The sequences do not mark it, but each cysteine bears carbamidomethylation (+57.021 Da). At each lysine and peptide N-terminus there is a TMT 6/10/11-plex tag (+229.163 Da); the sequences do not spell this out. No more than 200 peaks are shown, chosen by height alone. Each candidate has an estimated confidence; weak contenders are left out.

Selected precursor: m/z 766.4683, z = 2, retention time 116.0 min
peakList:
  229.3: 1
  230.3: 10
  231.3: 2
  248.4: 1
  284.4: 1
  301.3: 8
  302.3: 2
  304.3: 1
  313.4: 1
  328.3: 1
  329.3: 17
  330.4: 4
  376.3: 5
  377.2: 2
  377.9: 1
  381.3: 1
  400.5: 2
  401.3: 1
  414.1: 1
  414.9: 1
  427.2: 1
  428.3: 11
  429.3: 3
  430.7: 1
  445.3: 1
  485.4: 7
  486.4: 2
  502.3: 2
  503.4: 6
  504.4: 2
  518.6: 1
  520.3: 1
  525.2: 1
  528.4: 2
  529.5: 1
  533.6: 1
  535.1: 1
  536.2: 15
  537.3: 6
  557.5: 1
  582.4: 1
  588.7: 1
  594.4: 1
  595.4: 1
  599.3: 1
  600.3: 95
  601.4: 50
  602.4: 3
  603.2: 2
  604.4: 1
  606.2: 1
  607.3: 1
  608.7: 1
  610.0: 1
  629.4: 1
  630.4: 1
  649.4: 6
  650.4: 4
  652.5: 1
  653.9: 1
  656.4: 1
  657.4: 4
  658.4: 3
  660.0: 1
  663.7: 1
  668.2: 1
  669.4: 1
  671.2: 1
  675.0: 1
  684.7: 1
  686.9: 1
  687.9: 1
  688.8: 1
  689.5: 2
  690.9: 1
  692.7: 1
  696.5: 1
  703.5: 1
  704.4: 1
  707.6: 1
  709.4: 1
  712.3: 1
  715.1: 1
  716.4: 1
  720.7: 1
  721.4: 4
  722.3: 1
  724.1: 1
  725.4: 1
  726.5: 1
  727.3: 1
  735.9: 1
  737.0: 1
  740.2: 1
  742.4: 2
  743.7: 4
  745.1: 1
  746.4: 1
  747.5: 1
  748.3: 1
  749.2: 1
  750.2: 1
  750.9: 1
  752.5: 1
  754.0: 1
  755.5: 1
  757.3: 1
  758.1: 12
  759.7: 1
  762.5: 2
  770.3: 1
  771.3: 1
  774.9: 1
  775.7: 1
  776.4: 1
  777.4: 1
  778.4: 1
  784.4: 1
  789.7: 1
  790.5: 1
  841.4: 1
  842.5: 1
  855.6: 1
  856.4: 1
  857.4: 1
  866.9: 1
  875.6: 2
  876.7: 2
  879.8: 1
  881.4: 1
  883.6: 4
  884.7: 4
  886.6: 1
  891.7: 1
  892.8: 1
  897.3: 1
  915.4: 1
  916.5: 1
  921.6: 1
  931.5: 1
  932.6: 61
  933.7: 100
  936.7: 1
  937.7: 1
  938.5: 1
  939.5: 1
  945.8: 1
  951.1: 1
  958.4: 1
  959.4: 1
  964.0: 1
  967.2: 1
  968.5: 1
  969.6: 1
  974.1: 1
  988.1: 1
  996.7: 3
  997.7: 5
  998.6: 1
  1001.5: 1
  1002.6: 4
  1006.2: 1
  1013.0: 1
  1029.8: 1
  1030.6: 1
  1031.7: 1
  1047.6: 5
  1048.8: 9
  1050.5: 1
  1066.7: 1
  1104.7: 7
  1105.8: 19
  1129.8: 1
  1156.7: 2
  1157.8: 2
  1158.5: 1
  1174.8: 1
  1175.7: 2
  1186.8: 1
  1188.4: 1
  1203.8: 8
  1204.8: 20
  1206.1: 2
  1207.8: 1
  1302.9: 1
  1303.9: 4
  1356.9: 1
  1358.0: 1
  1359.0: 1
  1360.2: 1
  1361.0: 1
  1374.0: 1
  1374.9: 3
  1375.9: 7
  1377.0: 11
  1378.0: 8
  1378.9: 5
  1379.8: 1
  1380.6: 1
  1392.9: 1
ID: VVGN[Deamidated]GILLCK
Estimated confidence: 99%
Formula: C63[13C]8H124N14[15N]2O18S; Error: +0.7 ppm; Explained intensity: 40%; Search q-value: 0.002; Source protein: Actin binding protein (PAPYR_5280, A0ABQ8UHQ0); Protein positions: 62-71; Species: Paratrimastix pyriformis
Peaks accounted for:
301.3,a1
329.3,b1
376.3,y1
400.5,a2
428.3,b2
429.3,b2 iso1
485.4,b3
486.4,b3 iso1
536.2,y2
537.3,y2 iso1
600.3,b4
649.4,y3
657.4,b5
883.6,b7
932.6,y6
996.7,b8
1047.6,y7
1104.7,y8
1203.8,y9

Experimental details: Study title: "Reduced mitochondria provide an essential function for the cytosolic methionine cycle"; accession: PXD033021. Sampled organism(s): Paratrimastix pyriformis. Conditions of this sample: material: cells; tmt channels: differential centrifugation subcellular fractions (LOPIT). The peptides result from digestion with trypsin. Fragment spectra were generated by CID and measured on Orbitrap Fusion. Fragment masses are of low resolution, good to about 0.5 m/z.